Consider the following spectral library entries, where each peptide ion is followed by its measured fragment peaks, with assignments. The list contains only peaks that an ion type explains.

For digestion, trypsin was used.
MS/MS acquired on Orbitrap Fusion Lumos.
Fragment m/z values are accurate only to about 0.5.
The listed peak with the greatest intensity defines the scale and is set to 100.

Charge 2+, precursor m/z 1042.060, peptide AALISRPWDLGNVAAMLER
175.2	95	y1
256.2	53	b3
341.3	13	a4
369.3	19	b4
399.2	11	y3-H2O
400.3	14	y3-NH3
456.2	14	b5
531.4	12	y4-NH3
584.5	10	a6
595.4	10	b6-NH3
612.4	47	b6
613.4	23	b6 13C
619.4	9	y5
690.4	11	y6
736.7	9	y13++
771.5	9	y7-H2O
814.6	9	y14++
960.6	11	y9
961.5	9	y9 13C
1010.6	100	b9
1011.6	65	b9 13C
1073.6	65	y10
Est. probability: 99%

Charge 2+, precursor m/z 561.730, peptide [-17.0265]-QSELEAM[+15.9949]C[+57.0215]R
171.2	4	a2
175.2	13	y1
181.2	4	b2-H2O
199.1	8	b2
310.1	14	b3-H2O
318.2	4	y2-NH3
328.1	23	b3
335.2	20	y2
398.3	7	y6++
413.3	12	a4
423.3	7	b4-H2O
441.2	14	b4
482.2	22	y3
553.2	100	y4
570.4	4	b5
664.3	13	y5-H2O
682.3	67	y5
683.3	6	y5 13C
795.4	10	y6
Est. probability: 99%

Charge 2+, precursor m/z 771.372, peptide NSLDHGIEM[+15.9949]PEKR
110.0	66	immonium H
174.1	18	a2
175.1	100	y1
202.2	38	b2
297.3	18	b3-H2O
303.3	85	y2
315.3	20	b3
412.2	15	b4-H2O
430.2	16	b4
512.3	18	y4-NH3
529.4	52	y4
539.2	39	a5
556.9	59	y9++
567.3	52	b5
614.3	20	y10++
624.3	40	b6
676.4	24	y5
709.5	23	a7
737.5	42	b7
762.7	87	prec-H2O++
805.4	30	y6
866.5	19	b8
918.5	16	y7
975.5	57	y8
976.4	17	y8 13C
1112.7	18	y9
Est. probability: 99%

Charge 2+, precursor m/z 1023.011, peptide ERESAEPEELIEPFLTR
175.2	19	y1
259.2	6	y2-NH3
269.1	9	b2-NH3
286.2	6	b2
372.2	9	y3-NH3
389.2	5	y3
415.2	7	b3
556.2	5	b5-NH3
573.4	4	b5
616.4	10	y5-NH3
633.4	50	y5
634.3	7	y5 13C
674.3	5	a6
685.4	6	b6-NH3
702.3	24	b6
762.4	6	y6
875.5	5	y7
928.5	7	b8
958.6	32	y16++
988.6	11	y8
1014.1	100	prec-H2O++
1057.5	7	b9
1117.7	6	y9
1170.5	5	b10
1343.7	19	y11
1412.6	8	b12
Est. probability: 85%
Not ruled out: DRETAEPEELIEPFLTR [10%]